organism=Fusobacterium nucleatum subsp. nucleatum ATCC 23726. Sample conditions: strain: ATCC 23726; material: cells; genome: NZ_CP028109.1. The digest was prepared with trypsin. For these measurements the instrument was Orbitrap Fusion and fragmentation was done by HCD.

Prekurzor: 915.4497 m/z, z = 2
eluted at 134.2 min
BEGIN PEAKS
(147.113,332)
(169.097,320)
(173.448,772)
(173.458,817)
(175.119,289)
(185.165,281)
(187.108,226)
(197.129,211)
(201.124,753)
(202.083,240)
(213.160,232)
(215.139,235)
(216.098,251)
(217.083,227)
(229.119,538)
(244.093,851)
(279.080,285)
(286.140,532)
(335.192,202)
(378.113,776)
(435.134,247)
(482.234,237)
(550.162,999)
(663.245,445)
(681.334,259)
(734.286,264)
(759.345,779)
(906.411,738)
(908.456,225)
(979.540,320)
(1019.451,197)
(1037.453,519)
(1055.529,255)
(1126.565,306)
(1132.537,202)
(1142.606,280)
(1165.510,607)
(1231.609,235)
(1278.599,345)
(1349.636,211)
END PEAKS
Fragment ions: y1 at 147.113, y3 at 335.192, y9 at 1019.451, y10 at 1132.537, y11 at 1231.609, b2 at 229.119, b3 at 286.140, a2 at 201.124
Matches:
1. DLGVDVVLECTGFFTSK (0.90)
Modifications: none; Molecular formula: C82H128N18O27S; Share of listed intensity explained: 19%; Backbone bonds with an ion: 7 of 16; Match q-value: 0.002; Taxon: Fusobacterium nucleatum